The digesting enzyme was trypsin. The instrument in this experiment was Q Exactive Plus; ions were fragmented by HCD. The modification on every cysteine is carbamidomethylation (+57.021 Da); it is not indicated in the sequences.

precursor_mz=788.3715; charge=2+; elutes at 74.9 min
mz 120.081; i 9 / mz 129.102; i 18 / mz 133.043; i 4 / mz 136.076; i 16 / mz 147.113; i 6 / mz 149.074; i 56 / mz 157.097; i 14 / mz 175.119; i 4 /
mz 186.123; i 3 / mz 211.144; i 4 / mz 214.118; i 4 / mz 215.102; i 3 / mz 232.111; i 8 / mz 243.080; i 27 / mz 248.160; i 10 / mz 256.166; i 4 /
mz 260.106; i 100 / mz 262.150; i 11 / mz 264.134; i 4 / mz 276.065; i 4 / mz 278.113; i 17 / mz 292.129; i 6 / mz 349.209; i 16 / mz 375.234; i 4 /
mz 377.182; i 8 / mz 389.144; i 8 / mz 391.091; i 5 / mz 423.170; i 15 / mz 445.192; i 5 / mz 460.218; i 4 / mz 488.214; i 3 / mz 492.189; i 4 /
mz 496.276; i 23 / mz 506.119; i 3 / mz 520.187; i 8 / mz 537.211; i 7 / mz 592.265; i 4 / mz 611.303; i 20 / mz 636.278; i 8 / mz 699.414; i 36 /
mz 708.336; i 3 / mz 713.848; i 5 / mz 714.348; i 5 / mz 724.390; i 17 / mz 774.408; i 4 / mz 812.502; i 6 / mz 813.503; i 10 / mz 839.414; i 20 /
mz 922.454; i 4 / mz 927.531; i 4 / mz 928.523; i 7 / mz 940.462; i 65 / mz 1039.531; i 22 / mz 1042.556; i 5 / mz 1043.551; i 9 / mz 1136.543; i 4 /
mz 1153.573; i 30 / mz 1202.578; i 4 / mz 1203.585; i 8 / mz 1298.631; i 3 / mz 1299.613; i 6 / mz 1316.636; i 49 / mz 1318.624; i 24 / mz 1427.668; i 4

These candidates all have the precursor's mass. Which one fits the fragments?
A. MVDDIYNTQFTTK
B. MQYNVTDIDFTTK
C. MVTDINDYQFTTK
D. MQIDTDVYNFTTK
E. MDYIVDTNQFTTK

B. Matched b and y ion counts: 5 for A, 15 for B, 4 for C, 7 for D and 5 for E.

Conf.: near certain
Identified fragments:
- 120.08: Imm-F
- 129.10: y1-H2O
- 136.08: Imm-Y
- 147.11: y1
- 186.12: int NV-CO
- 214.12: int NV
- 232.11: a2
- 243.08: b2-NH3
- 248.16: y2
- 260.11: b2
- 264.13: int QY-CO
- 278.11: int YN
- 292.13: int QY
- 349.21: y3
- 377.18: int YNV
- 423.17: b3
- 445.19: int TDID
- 496.28: y4
- 520.19: b4-NH3
- 537.21: b4
- 611.30: y5
- 636.28: b5
- 713.85: y12-H2O++
- 714.35: y12-H2O++ M+1
- 724.39: y6
- 839.41: y7
- 922.45: y8-H2O
- 940.46: y8
- 1039.53: y9
- 1136.54: y10-NH3
- 1153.57: y10
- 1298.63: y11-H2O
- 1299.61: y11-NH3
- 1316.64: y11
- 1427.67: y12-NH3